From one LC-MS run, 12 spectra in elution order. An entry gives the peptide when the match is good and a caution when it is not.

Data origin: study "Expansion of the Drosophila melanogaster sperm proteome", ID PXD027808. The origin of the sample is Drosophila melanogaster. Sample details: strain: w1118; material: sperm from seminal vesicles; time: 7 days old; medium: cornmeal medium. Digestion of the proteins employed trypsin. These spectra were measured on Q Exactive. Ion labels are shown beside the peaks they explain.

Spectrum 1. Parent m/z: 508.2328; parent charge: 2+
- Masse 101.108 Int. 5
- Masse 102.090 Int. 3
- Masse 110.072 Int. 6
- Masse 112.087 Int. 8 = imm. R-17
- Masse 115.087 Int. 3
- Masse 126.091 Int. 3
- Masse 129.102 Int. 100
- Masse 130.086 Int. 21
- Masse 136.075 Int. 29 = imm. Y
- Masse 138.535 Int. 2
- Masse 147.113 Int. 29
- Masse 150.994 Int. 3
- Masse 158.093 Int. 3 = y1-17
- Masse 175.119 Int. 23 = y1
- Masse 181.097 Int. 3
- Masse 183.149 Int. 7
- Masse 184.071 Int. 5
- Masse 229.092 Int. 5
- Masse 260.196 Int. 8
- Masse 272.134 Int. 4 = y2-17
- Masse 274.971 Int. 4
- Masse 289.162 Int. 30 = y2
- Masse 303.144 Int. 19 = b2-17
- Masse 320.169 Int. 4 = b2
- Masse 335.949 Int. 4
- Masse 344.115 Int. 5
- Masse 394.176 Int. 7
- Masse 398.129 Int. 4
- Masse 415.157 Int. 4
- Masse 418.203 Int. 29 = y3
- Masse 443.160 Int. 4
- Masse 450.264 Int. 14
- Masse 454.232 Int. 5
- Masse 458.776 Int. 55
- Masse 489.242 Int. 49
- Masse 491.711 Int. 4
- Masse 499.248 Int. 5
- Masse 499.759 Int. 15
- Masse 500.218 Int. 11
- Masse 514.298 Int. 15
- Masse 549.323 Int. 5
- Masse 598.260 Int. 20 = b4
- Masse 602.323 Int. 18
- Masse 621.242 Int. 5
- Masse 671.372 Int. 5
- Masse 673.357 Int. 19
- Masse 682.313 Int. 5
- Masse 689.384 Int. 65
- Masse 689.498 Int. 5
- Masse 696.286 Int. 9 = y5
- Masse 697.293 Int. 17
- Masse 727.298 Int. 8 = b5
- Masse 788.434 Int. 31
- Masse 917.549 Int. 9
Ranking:
- YRYDENR, 95%
Measured neutral mass: 1014.451 Da
Another precursor seems to contribute: NNDAIAEGGR, charge 2, m/z 508.74; its peaks: b2 = 229.092; b4 = 415.157; y5 = 489.242; y6 = 602.323; y7 = 673.357

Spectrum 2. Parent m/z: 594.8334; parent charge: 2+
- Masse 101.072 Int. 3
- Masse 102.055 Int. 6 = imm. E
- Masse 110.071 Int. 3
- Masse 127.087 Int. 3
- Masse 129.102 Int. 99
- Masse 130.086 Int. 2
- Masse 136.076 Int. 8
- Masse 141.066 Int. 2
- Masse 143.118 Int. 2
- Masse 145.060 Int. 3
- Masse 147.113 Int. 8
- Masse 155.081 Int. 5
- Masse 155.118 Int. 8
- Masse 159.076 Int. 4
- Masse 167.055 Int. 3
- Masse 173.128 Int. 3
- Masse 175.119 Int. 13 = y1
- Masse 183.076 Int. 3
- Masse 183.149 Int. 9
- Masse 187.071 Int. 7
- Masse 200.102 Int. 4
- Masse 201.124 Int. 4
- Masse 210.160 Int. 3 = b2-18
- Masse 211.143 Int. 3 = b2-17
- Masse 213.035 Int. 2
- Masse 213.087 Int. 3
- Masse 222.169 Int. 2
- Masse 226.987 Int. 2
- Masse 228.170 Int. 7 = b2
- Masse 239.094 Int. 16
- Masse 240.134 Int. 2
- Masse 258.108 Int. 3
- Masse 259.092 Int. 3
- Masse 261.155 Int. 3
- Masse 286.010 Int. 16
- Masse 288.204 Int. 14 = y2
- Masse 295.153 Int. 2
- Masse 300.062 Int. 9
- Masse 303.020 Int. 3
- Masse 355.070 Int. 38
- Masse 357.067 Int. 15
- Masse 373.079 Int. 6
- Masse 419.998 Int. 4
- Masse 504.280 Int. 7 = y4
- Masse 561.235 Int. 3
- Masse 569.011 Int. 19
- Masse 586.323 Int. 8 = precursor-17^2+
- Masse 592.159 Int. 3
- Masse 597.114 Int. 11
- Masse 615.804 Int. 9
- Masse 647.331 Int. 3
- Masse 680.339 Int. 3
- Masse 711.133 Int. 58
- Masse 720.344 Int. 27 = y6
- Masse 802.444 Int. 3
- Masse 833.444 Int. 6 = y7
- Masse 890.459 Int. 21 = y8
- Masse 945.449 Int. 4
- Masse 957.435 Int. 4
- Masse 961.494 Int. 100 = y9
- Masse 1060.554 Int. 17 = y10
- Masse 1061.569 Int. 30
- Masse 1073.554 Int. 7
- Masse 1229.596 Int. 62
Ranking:
- KVAGLSESELR, 99%
Measured neutral mass: 1187.652 Da

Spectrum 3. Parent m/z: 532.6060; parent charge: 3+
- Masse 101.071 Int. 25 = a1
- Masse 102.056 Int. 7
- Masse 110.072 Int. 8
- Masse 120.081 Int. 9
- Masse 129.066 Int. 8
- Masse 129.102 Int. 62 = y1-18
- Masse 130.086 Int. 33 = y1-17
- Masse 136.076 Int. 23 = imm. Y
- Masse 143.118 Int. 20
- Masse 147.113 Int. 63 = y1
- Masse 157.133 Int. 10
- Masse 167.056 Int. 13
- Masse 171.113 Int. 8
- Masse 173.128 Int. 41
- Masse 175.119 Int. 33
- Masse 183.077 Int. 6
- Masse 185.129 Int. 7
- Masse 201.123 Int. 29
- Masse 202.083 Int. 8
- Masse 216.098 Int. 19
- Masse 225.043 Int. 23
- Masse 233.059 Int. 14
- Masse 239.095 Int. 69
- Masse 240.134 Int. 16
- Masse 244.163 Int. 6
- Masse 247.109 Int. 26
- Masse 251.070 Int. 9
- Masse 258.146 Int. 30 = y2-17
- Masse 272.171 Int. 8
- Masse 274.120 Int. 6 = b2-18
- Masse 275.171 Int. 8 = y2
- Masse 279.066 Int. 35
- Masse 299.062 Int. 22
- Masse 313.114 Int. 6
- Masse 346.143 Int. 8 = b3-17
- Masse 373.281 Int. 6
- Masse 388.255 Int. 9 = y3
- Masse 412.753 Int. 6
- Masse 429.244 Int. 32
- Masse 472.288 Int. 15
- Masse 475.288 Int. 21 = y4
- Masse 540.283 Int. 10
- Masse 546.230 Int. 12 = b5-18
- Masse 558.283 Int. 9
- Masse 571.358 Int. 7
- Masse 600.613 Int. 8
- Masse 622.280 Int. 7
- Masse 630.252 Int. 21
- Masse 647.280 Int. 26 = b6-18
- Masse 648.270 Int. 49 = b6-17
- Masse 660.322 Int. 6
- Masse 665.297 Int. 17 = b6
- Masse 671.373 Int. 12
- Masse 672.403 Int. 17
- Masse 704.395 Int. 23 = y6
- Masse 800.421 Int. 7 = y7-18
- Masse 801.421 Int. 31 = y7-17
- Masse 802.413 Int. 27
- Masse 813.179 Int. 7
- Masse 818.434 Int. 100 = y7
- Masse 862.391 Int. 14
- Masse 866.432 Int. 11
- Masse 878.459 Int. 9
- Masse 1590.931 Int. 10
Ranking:
- QYASNTLNTQSLQK, 99%
Measured neutral mass: 1594.796 Da

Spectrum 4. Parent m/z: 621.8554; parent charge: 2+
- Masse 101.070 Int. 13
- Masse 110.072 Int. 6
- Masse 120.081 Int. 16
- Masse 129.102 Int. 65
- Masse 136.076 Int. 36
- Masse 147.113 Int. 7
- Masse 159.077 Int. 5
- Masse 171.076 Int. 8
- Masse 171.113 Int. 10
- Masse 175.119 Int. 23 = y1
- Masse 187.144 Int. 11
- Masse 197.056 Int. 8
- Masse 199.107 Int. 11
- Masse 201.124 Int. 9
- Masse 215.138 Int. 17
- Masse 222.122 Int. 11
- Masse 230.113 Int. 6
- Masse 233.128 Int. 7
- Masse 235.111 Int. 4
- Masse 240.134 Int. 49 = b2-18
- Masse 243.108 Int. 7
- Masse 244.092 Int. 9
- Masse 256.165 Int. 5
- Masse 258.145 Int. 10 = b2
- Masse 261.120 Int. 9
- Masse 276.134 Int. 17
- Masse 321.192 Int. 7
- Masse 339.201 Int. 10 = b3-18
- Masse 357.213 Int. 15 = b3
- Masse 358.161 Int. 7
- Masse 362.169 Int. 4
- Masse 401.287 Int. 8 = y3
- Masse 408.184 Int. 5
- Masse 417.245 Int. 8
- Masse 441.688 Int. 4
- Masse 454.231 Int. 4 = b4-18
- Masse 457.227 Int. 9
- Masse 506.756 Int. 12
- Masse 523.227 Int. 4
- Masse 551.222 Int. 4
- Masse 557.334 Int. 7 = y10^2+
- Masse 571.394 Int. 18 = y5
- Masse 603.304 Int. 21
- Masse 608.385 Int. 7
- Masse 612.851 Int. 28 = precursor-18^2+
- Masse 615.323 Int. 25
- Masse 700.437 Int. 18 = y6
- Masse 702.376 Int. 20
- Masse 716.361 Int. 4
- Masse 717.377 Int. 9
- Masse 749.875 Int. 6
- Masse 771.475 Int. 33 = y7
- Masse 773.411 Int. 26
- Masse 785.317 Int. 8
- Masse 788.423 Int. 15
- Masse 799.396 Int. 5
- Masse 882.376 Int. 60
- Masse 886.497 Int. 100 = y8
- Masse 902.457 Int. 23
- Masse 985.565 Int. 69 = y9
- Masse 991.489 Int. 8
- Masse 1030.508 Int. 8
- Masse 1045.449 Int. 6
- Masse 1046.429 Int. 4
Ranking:
- EKVDAEAVLIR, 99%
Measured neutral mass: 1241.696 Da
Another precursor seems to contribute: LTQEAVADLER, charge 2, m/z 622.83; its peaks: b2 = 215.138; y3 = 417.245; y6 = 702.376; y7 = 773.411; y8 = 902.457

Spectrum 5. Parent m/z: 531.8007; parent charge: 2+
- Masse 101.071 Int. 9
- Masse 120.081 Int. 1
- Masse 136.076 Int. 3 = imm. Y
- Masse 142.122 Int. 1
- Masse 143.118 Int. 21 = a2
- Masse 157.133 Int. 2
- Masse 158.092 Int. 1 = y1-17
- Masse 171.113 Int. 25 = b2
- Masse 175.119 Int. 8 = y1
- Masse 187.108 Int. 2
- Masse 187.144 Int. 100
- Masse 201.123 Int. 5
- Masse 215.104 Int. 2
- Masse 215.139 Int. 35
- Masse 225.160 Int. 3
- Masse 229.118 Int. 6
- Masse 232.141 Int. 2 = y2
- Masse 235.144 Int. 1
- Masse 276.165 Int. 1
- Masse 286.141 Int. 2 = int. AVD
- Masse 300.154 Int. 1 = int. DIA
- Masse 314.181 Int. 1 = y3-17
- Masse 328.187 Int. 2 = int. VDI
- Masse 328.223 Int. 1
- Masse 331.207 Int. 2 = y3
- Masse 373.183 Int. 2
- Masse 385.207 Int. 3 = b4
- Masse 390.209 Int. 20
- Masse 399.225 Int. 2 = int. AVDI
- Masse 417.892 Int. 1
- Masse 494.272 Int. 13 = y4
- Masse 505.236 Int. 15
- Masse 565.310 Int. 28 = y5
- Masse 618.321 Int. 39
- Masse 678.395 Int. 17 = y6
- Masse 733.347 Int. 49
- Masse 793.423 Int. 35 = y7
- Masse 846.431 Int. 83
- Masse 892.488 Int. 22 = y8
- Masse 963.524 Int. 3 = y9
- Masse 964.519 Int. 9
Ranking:
- VAVDIAYVGR, 99%
Measured neutral mass: 1061.587 Da
Another precursor seems to contribute: TLLDIDNTR, charge 2, m/z 530.78; its peaks: b2 = 215.139; y2 = 276.165; b3 = 328.223; y3 = 390.209; y4 = 505.236; y5 = 618.321; y6 = 733.347; y7 = 846.431

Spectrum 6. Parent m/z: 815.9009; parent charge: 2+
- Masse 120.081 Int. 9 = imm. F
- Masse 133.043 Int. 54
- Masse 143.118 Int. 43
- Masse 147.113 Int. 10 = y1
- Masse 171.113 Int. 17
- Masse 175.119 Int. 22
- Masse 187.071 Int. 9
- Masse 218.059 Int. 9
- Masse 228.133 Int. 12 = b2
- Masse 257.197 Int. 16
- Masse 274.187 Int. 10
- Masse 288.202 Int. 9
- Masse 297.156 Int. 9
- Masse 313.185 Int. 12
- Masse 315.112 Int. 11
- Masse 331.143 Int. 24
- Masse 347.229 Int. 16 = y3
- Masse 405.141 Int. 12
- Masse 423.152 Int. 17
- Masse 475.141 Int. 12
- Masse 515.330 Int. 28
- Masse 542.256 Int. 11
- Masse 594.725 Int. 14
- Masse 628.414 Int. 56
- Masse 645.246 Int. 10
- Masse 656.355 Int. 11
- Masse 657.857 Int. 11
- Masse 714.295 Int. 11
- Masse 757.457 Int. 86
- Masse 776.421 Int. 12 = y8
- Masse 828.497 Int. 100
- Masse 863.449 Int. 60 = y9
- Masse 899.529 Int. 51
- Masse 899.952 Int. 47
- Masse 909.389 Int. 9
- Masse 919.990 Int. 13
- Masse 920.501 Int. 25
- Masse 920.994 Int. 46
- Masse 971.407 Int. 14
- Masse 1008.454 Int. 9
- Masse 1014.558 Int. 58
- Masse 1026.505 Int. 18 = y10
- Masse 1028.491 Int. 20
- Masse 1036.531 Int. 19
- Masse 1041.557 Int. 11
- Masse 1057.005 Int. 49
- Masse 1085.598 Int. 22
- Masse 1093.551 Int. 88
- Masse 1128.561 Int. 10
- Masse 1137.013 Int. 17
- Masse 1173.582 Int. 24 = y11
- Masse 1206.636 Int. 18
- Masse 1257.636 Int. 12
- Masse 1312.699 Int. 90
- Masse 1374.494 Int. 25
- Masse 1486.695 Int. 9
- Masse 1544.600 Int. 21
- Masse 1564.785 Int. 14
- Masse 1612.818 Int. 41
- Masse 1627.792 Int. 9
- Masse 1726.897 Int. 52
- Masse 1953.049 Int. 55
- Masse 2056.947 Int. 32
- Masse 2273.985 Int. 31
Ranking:
- LNTEFYSGSLDGSIK, 90%
Measured neutral mass: 1629.787 Da
Another precursor seems to contribute: GIC(cam)GPC(cam)PSKGGDGDADAAELNLLR, charge 3, m/z 815.05; its peaks: b2 = 171.113; y1 = 175.119; y2 = 288.202; b3 = 331.143; y4 = 515.330; y5 = 628.414; b6 = 645.246; y6 = 757.457; y7 = 828.497; y8 = 899.529; y9 = 1014.558; y10 = 1085.598

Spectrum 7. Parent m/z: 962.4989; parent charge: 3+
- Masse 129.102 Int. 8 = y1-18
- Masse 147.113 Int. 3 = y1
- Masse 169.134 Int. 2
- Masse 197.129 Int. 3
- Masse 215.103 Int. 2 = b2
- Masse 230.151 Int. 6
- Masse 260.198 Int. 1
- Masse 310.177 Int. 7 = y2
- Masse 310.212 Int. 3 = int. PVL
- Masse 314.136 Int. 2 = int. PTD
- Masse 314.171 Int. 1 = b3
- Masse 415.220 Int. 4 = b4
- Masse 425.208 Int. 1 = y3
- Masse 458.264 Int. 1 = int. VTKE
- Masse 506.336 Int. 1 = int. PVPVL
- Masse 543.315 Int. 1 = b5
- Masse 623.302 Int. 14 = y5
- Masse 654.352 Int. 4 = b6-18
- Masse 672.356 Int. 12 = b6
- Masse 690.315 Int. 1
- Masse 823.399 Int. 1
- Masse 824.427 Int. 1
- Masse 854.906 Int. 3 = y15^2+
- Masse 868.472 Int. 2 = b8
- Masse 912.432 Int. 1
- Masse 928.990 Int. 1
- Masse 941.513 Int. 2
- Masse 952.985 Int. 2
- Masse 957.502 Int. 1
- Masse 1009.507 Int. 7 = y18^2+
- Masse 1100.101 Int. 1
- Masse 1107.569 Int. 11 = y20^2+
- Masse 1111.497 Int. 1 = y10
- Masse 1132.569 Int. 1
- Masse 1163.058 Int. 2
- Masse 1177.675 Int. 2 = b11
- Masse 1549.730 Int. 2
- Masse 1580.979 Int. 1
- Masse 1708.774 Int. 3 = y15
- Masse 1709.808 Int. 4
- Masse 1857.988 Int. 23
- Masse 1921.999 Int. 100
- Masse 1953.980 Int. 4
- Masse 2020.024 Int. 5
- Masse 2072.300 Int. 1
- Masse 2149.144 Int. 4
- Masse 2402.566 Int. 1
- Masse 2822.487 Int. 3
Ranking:
- VDVTKEPVPVLPTVHYNM(ox)GGIPTDYK, 90%
Measured neutral mass: 2884.475 Da

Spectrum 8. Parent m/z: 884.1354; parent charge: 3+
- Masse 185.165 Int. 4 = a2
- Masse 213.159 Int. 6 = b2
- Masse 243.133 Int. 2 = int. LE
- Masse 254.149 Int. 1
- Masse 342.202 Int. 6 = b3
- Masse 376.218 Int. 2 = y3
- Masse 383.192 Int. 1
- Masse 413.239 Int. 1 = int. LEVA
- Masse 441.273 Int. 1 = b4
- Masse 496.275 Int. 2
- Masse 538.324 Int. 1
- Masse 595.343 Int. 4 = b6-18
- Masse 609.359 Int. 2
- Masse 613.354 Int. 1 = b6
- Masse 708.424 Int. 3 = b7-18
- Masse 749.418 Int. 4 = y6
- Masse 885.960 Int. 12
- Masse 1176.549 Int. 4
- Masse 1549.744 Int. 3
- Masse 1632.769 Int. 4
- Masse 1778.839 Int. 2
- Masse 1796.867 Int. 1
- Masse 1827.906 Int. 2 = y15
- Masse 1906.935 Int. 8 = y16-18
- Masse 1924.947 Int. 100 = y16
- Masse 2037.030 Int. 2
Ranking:
- VLEVATIPPVTNQIEC(cam)HPYLTQK, 90%
Measured neutral mass: 2649.384 Da

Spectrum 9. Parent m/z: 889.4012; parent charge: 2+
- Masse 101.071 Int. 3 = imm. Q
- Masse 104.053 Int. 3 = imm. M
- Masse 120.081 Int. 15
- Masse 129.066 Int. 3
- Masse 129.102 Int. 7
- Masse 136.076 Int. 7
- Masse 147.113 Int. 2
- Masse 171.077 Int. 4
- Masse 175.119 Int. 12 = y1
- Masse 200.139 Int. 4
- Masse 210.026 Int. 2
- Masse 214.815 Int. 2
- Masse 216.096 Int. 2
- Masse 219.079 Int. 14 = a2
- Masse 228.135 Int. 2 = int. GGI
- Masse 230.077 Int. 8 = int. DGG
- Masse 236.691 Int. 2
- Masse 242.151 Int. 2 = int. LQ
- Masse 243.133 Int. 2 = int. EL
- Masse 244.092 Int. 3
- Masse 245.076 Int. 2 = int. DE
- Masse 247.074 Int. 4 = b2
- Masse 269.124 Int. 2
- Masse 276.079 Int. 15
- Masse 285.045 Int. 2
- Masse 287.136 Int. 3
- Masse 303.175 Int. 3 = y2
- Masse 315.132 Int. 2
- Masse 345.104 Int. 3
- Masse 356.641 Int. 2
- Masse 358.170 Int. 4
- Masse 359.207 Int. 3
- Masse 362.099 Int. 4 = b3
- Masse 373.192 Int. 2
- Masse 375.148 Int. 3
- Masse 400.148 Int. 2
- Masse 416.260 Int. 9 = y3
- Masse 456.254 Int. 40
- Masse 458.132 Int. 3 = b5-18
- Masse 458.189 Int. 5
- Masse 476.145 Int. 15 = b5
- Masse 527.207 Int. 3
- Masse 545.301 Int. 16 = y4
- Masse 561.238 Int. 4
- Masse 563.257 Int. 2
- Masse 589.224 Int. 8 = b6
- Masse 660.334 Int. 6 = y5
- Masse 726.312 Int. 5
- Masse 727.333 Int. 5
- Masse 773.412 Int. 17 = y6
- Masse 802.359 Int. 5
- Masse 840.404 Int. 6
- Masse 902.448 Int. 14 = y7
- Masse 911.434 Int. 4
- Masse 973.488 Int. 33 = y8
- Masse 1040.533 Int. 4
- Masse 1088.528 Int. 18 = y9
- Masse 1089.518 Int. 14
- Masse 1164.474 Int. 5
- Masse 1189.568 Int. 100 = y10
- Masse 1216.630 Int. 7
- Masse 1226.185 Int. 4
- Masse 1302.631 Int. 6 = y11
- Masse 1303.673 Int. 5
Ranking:
- DMDGGITDAELDELQR, 99%
Measured neutral mass: 1776.788 Da

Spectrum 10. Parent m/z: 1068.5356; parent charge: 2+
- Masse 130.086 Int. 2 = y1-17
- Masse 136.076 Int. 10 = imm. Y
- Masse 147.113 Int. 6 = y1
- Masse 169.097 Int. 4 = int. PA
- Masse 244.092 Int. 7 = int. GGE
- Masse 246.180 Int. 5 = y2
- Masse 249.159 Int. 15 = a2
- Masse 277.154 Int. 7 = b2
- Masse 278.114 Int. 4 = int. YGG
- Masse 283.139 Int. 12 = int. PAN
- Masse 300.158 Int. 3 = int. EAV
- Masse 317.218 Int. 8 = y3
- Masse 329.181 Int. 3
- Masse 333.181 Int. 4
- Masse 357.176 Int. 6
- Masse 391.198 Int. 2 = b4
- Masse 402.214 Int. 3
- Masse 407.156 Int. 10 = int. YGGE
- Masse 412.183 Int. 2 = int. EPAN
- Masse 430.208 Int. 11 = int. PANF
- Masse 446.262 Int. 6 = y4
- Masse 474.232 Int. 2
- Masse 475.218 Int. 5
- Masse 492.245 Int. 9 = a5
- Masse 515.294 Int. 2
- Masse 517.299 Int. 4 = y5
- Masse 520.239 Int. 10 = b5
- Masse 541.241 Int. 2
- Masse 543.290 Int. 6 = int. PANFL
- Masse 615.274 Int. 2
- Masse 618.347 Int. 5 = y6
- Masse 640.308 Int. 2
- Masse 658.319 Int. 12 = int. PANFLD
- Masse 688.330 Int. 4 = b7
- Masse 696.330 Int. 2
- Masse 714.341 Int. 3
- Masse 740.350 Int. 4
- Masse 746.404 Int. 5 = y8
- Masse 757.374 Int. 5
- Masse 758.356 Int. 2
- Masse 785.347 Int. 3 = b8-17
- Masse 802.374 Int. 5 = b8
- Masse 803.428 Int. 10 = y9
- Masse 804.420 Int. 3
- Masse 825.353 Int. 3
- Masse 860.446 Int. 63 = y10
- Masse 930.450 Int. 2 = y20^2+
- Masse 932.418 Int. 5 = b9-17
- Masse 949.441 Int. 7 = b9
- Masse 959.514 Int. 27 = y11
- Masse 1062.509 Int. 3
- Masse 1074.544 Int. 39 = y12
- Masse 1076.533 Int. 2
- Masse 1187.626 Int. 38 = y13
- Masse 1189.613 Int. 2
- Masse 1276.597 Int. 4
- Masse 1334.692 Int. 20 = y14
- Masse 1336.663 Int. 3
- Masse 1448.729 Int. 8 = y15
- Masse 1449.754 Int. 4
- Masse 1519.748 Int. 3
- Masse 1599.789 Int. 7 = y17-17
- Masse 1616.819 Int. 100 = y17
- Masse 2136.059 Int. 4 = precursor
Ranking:
- LYGGEPANFLDVGGGATAEAVK, 99%
Measured neutral mass: 2135.057 Da

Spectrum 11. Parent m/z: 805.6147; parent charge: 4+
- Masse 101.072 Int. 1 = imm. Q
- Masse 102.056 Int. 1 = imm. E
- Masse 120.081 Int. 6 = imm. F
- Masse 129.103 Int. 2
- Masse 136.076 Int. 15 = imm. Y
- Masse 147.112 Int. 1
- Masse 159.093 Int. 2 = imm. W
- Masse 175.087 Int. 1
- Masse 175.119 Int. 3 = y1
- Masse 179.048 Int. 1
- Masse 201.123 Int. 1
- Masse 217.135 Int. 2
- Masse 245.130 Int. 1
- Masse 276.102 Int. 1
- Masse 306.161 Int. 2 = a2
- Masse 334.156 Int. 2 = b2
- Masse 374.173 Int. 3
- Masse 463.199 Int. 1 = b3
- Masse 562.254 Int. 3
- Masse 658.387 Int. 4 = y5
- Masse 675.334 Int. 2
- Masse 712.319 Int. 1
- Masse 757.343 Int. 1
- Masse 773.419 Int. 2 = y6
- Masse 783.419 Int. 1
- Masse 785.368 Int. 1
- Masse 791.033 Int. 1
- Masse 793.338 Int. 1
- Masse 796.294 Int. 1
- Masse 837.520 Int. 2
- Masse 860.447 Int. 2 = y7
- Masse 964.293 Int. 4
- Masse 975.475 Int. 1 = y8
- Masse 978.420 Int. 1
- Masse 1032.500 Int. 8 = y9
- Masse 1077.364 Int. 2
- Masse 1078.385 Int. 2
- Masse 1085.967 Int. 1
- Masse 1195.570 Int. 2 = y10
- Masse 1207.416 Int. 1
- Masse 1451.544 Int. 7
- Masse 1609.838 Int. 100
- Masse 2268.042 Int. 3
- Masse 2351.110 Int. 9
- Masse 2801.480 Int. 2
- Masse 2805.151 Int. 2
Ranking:
- FWEVISDEHC(cam)IDATGTYYGDSDLQLER, 90%
Measured neutral mass: 3218.430 Da

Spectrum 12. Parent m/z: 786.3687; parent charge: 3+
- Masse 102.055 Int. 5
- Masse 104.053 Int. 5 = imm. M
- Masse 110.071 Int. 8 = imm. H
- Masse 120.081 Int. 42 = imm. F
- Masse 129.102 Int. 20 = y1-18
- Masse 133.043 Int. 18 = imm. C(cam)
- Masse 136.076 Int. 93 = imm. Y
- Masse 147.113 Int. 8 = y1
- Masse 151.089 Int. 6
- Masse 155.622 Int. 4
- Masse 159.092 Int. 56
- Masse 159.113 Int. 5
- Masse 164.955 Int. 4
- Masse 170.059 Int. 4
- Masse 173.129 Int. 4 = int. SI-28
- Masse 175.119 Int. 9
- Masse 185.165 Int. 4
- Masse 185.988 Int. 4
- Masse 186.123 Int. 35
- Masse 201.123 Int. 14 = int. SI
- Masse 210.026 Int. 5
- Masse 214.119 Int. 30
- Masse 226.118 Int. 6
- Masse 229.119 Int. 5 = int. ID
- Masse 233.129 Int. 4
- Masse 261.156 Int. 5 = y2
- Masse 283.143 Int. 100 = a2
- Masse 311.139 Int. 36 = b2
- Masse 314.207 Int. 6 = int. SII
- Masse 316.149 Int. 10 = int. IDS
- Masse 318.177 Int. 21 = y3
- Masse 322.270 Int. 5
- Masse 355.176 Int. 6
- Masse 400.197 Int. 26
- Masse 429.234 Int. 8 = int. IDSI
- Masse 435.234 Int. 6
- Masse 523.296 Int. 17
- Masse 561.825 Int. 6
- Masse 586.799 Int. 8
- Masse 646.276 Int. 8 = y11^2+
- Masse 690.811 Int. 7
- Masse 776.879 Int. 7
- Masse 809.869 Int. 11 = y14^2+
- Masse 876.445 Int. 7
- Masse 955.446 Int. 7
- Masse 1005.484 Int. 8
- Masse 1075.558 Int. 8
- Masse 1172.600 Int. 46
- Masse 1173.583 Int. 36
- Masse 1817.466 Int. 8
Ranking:
- YFIDSIIVDMHAM(ox)DC(cam)VLGNK, 60%
- YFIDSIIVDM(ox)HAMDC(cam)VLGNK, 30%
Same sequence; the site is what is uncertain.
Measured neutral mass: 2356.084 Da